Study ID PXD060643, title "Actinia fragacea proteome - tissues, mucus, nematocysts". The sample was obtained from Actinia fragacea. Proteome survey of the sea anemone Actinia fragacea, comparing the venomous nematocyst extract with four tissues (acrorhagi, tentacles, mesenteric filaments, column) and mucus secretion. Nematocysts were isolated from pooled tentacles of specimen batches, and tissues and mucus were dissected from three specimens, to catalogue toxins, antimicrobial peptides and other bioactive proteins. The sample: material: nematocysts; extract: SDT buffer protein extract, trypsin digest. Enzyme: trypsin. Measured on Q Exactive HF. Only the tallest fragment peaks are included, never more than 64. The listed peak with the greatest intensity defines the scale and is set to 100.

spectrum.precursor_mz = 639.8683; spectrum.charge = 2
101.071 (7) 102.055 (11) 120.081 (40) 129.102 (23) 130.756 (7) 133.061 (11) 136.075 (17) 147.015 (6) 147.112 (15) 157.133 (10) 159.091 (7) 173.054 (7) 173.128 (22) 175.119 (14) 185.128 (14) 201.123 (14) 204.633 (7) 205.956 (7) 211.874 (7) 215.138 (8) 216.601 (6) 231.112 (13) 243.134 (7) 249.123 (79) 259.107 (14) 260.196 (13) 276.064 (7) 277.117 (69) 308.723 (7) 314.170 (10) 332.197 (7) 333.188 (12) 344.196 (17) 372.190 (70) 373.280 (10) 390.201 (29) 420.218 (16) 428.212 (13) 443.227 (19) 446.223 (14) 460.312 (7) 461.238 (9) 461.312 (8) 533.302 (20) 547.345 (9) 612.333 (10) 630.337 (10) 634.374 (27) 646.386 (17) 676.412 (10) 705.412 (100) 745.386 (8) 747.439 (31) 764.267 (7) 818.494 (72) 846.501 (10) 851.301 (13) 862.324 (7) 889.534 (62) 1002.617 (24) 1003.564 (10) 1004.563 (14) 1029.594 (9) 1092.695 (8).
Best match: EFLAIASSSLLK
Confidence: 99%
Elemental formula: C59H99N13O18
Calculated mass: 1277.7231 Da
Precursor mass error: -0.8 ppm
Share of listed intensity explained: 65%
Bond coverage: 10 of 11
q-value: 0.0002
From protein: Nck-associated protein 1 homolog isoform X1 (LOC116294716, A0A6P8HRS6)
Position in protein: 1048-1059
Neutral mass: 1277.722 Da
Order taken from the database: E1-F2
Identified fragments: y7 at 705.412 | a2 at 249.123 | y8 at 818.494 | b3-H2O at 372.190 | b2 at 277.117 | y9 at 889.534 | imm F at 120.081 | b3 at 390.201 | y6 at 634.374 | y10 at 1002.617 | y1-H2O at 129.102 | internal SL-CO at 173.128 | b4-H2O at 443.227 | y1 at 147.112 | internal SL at 201.123 | internal LA at 185.128 | b2-H2O at 259.107 | y2 at 260.196 | a1 at 102.055 | internal LA-CO at 157.133 | y3 at 373.280 | b4 at 461.238 | y5 at 547.345 | internal FLA at 332.197 | y4 at 460.312